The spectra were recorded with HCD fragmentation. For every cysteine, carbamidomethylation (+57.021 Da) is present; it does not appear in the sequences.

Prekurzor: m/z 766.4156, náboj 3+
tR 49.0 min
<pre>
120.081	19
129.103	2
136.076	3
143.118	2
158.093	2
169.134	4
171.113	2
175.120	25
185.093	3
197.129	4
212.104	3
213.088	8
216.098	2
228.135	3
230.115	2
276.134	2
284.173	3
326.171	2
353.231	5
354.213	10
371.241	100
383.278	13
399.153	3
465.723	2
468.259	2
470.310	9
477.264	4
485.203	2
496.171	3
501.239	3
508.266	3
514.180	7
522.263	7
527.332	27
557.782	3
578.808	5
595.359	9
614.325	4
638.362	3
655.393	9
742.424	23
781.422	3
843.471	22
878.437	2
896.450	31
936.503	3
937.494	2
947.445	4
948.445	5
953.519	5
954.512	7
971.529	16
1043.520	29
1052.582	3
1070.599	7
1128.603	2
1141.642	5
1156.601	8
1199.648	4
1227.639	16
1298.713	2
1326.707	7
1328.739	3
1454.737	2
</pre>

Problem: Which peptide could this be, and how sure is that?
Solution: {"RILPDGEDFLAVQTSQGVPVR": "confident"}

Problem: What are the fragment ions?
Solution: y3 (371.241) | b8 (896.450) | b9 (1043.520) | y5 (527.332) | y1 (175.120) | y7 (742.424) | y8 (843.471) | imm(F) (120.081) | b11 (1227.639) | y9 (971.529) | b3 (383.278) | y3-NH3 (354.213) | y6 (655.393) | y4 (470.310) | b5 (595.359) | int PD (213.088) | b10 (1156.601) | int PDGED (514.180) | b9²⁺ (522.263) | b12 (1326.707) | y9-NH3 (954.512) | y10 (1070.599) | y11 (1141.642) | y9-H2O (953.519) | b10²⁺ (578.808) | y3-H2O (353.231) | b11²⁺ (614.325) | int VP-CO (169.134) | y9-H2O²⁺ (477.264) | int VP (197.129) | a11 (1199.648) | int VQ (228.135) | b7 (781.422) | y6-NH3 (638.362) | int QT-H2O (212.104) | int PDGE (399.153) | int PD-CO (185.093) | y10-H2O (1052.582) | int QT (230.115) | int AV-CO (143.118) | int LPD (326.171) | y1-NH3 (158.093) | int SQ (216.098) | a10 (1128.603) | int AV (171.113) | a12 (1298.713) | b8-H2O (878.437)

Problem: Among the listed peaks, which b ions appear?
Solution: b3, b5, b7, b8, b9, b10, b11 and b12.

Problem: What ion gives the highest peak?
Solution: m/z 371.241 corresponds to y3, i.e. the last 3 residues (PVR), charge 1+.